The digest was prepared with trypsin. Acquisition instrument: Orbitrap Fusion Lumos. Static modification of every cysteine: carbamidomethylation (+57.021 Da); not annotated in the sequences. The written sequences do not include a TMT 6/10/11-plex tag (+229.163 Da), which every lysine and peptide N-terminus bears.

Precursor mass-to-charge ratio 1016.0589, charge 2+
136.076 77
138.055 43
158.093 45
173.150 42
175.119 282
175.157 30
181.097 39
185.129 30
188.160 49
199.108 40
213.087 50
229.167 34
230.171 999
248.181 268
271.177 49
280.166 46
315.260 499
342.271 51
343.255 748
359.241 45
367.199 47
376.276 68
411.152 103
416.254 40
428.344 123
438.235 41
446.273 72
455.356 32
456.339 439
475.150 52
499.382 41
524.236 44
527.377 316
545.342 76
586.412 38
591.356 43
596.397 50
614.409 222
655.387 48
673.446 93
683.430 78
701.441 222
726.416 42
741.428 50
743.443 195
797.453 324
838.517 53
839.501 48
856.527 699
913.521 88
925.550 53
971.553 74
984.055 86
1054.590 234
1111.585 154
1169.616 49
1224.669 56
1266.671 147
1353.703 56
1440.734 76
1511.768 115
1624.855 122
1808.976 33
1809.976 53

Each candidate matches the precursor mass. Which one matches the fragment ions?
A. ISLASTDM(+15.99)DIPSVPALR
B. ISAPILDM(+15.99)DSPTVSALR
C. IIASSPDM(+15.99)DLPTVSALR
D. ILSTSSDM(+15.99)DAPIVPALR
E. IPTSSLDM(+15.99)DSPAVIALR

Answer: C

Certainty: 99%
Annotated peaks: 158.09 = y1-NH3, 175.12 = y1, 181.10 = int(PT-H2O), 185.13 = int(IA), 199.11 = int(PT), 213.09 = int(PD), 230.17 = cleaved tag, 271.18 = y2-NH3, 315.26 = a1, 343.26 = b1, 359.24 = y3, 428.34 = a2, 446.27 = y4, 456.34 = b2, 475.15 = int(PDM(+15.99)D), 499.38 = a3, 527.38 = b3, 545.34 = y5, 586.41 = a4, 596.40 = b4-H2O, 614.41 = b4, 673.45 = a5, 683.43 = b5-H2O, 701.44 = b5, 726.42 = y7-NH3, 743.44 = y7, 838.52 = y8-H2O, 839.50 = y8-NH3, 856.53 = y8, 913.52 = b7, 971.55 = y9, 984.06 = precursor-CH4SO++, 1054.59 = y10-CH4SO, 1111.59 = b9-CH4SO, 1169.62 = y11-CH4SO, 1224.67 = b10-CH4SO, 1266.67 = y12-CH4SO, 1353.70 = y13-CH4SO, 1440.73 = y14-CH4SO, 1511.77 = y15-CH4SO, 1624.86 = y16-CH4SO